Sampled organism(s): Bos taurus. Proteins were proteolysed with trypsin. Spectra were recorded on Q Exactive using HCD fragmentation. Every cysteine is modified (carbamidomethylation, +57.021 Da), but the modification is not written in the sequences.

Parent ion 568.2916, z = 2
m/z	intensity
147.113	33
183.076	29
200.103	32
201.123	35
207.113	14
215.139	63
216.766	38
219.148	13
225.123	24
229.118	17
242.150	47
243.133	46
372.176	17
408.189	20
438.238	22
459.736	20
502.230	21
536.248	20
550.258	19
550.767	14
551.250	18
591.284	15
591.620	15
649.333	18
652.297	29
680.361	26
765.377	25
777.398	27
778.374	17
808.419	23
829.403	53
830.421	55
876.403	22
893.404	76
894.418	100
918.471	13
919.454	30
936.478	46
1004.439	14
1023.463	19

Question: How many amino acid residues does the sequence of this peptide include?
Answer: The peptide has 10 residues.

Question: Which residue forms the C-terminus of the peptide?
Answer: Lysine, i.e. K.

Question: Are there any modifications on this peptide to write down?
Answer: No.

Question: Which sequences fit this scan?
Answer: AQQQLESGFK, probability 0.99

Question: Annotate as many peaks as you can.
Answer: y_1 = 147.113, y_4 = 438.238, y_6 = 680.361, y_7 = 808.419, y_8 = 936.478, b_2 = 200.103, y_8-H2O = 918.471, y_8-NH3 = 919.454, y_8-H2O(2+) = 459.736, b_2-NH3 = 183.076
Apparently also in the isolation window: LEELTM(ox)DAAK (2+, m/z 568.78): b_2 = 243.133, b_3 = 372.176, y_5 = 551.250, y_6 = 652.297, y_7 = 765.377, y_8 = 894.418, y_9 = 1023.463